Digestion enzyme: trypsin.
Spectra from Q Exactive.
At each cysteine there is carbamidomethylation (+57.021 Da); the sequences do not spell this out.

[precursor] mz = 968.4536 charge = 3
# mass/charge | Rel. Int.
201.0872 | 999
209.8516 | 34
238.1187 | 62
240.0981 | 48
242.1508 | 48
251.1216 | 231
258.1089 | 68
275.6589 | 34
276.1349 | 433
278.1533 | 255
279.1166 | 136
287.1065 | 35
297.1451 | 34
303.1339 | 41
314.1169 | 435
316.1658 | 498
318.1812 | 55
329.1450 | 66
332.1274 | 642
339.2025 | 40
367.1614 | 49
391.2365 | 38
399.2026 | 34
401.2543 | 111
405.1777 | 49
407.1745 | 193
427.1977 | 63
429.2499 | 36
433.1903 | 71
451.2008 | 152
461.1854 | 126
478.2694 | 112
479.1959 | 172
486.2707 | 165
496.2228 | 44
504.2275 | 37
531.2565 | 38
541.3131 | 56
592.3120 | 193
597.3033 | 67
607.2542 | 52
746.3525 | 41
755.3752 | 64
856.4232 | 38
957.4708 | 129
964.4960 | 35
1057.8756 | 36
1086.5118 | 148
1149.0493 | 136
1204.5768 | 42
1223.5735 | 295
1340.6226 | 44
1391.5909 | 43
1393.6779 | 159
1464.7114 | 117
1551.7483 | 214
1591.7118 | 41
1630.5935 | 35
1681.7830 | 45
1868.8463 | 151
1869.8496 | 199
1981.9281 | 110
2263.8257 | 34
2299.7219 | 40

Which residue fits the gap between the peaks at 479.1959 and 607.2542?
gap=128.0583; residue=glutamine (Q); residue mass=128.0586

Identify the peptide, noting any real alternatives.
EAMFQPAFLGMESAGIHETTYNSIMK
Confidence in the match: 99%

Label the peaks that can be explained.
201.0872 b2, 332.1274 b3, 316.1658 int PAF, 314.1169 b3-H2O, 276.1349 int FQ, 278.1533 y2, 251.1216 int MF-CO, 1551.7483 y14, 1869.8496 y17 13C, 592.3120 y5, 407.1745 int MFQ, 479.1959 b4, 486.2707 int PAFLG, 1393.6779 y12, 451.2008 a4, 1868.8463 y17, 1086.5118 y9, 279.1166 int MF, 1149.0493 y21++, 957.4708 y8, 461.1854 b4-H2O, 1464.7114 y13, 478.2694 y4, 1981.9281 y18, 755.3752 y6, 318.1812 int FLG, 607.2542 b5, 242.1508 int AGI, 1204.5768 y22-NH3++, 856.4232 y7, 391.2365 y3, 504.2275 int MFQP, 429.2499 int PAFL

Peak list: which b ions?
b2, b3, b4 and b5.

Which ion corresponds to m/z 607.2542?
At m/z 607.2542: b5, corresponding to the first 5 residues (EAMFQ), charge 1+.